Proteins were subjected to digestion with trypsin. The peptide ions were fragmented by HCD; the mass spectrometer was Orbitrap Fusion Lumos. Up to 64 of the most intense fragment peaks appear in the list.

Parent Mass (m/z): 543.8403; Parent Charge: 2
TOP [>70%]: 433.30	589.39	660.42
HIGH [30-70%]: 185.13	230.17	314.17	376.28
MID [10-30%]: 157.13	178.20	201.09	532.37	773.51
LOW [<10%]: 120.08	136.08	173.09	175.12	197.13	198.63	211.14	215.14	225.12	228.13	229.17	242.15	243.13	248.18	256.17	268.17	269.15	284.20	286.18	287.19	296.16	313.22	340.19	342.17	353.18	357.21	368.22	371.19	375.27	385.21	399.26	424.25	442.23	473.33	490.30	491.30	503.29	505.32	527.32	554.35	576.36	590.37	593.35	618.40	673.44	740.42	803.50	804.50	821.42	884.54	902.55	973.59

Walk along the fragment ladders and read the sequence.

The precursor sits at m/z 543.8403 with charge 2+, so the neutral mass is 1085.666 Da.

Here is the y series, read from the C-terminus and starting from water plus a proton (19.018):
y1 376.28: +357.26 = K(+229.16)
y2 433.30: +57.02 = G
y3 532.37: +99.07 = V
y4 589.39: +57.02 = G
y5 660.42: +71.03 = A
y6 773.51: +113.09 = L/I
y7 902.55: +129.04 = E
y8 973.59: +71.04 = A
From the final y ion to the full peptide (MH+): 113.08 = L/I

b ladder from the N-terminus, baseline proton = 1.007:
b2 185.13: +184.12 = a gap that fits A + L/I (order open)
b3 314.17: +129.04 = E

The matched peptide is IAELAGVGK[+229.1629], calculated mass 1085.665 Da. Caveat: nothing in these steps tells L from I.

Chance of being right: 99%
Matched peaks: 157.13 [a2]; 173.09 [internal AE-CO]; 185.13 [b2]; 201.09 [internal AE]; 215.14 [internal EL-CO]; 225.12 [internal EL-H2O]; 228.13 [internal AGV]; 230.17 [cleaved tag]; 242.15 [internal LAG]; 243.13 [internal EL]; 286.18 [a3]; 296.16 [b3-H2O]; 314.17 [b3]; 371.19 [internal ELAG]; 376.28 [y1]; 385.21 [internal AELA]; 433.30 [y2]; 532.37 [y3]; 589.39 [y4]; 660.42 [y5]; 773.51 [y6]; 884.54 [y7-H2O]; 902.55 [y7]; 973.59 [y8]